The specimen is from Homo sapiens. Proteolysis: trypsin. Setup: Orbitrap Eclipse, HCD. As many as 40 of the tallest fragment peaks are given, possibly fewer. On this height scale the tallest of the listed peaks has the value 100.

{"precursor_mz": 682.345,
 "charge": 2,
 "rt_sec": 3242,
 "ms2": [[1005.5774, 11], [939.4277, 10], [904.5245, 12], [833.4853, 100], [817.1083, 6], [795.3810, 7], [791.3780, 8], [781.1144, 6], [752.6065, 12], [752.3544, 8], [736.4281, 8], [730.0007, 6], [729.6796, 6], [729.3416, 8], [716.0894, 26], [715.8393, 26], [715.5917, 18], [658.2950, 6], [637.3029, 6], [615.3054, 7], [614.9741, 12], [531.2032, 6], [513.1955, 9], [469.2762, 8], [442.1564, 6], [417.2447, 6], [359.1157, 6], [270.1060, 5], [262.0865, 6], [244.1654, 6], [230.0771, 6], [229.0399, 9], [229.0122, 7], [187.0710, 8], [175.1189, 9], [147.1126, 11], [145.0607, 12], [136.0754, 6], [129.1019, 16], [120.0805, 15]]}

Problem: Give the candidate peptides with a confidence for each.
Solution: N(deam)GGETAPGPLGPAPK
Match confidence: near certain
Alternative assignments: none

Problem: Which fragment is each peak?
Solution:
ion	m/z
y9	833.4853
y1-18	129.1019
y10	904.5245
a2	145.0607
y11	1005.5774
y1	147.1126
b6-18	513.1955
y5	469.2762
y8	736.4281
internal GE	187.0710
y9(2+)	417.2447
b5-18	442.1564
b4	359.1157
b3	230.0771
b6	531.2032
y2	244.1654